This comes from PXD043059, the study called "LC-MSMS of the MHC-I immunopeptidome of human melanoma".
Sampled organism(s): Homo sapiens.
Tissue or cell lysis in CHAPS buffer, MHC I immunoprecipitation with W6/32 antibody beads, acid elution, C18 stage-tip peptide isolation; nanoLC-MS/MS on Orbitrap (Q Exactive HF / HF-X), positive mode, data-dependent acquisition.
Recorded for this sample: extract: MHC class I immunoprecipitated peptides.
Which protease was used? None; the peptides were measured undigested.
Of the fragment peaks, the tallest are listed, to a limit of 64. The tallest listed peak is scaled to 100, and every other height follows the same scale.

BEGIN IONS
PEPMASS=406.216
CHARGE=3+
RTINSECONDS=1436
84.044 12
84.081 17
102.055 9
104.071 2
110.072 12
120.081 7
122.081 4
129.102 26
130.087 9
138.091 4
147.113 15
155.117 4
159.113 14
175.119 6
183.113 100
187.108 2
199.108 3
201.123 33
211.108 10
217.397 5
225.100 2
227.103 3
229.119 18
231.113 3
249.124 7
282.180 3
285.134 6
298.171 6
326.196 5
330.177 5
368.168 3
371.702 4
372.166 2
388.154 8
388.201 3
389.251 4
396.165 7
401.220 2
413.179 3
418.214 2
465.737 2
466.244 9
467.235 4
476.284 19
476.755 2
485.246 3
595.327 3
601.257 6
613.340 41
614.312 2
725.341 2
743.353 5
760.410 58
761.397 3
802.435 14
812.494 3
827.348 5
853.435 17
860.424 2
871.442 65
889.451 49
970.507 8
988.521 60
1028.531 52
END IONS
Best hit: EVVEFHSNKK
Estimated probability: 99%
Alternative assignments: none found
Calculated monoisotopic mass: 1215.6248 Da
Matched intensity: 61%
Measured neutral mass: 1215.626 Da
Order taken from the database: E1-V2, N8-K9
Assignments: y1 (147.113), y3 (389.251), y4 (476.284), y5 (613.340), y6 (760.410), y7 (889.451), y8 (988.521), y8+++ (330.177), b2 (229.119), y1-H2O (129.102), y1-NH3 (130.087), y5-H2O (595.327), y5-H2O++ (298.171), y6-H2O++ (371.702), y7-H2O (871.442), y8-H2O (970.507), b2-H2O (211.108), a1 (102.055), a2 (201.123), internal HS (225.100), internal FH (285.134), internal FHS (372.166), internal HSNK (467.235), Imm-E-H2O (84.044), Imm-K-NH3 (84.081), Imm-H (110.072), Imm-F (120.081)